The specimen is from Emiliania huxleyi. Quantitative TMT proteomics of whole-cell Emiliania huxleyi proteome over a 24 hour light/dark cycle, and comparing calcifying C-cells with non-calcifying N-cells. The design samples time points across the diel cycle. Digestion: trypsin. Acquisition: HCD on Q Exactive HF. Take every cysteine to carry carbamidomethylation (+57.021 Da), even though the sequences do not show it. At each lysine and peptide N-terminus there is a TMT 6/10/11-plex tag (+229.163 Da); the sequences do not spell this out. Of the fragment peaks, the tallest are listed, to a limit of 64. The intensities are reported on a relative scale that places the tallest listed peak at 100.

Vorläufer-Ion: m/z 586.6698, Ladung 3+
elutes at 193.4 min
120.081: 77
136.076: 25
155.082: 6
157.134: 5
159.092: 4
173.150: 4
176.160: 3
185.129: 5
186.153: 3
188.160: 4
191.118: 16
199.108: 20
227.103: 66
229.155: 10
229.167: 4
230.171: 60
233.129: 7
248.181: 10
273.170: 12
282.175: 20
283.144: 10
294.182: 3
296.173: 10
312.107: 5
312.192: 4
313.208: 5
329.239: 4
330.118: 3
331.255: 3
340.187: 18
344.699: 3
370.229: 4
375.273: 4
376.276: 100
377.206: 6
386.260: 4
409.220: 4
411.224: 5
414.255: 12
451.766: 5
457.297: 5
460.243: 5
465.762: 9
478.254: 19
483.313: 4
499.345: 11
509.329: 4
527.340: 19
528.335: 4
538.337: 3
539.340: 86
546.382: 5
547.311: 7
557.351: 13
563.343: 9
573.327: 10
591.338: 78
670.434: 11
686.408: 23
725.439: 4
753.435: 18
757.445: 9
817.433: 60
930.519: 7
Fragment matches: [(120.081, "Imm-F"), (136.076, "Imm-Y"), (157.134, "int. LA-CO"), (185.129, "int. LA"), (199.108, "int. PE-CO"), (227.103, "int. PE"), (230.171, "cleaved tag"), (294.182, "int. TIP-H2O"), (312.192, "int. TIP"), (340.187, "int. IPE"), (376.276, "y1"), (377.206, "b1"), (411.224, "int. PELA"), (414.255, "b2-CH4SO"), (460.243, "b2-H2O"), (478.254, "b2"), (527.340, "b3-CH4SO"), (539.340, "y2"), (563.343, "a3"), (573.327, "b3-H2O"), (591.338, "b3"), (686.408, "y3"), (753.435, "b5-CH4SO"), (757.445, "y4"), (817.433, "b5"), (930.519, "b6")]
Peptide call: M(ox)TIPELAAFYK
Assignment confidence: very strong
Theoretical neutral mass: 1756.9839 Da | Mass error: +2.1 ppm | Source protein: phosphopyruvate hydratase (ENO1, R1ELY8) | Position in protein: 305-315 | Species: Emiliania huxleyi | Observed mass: 1756.988 Da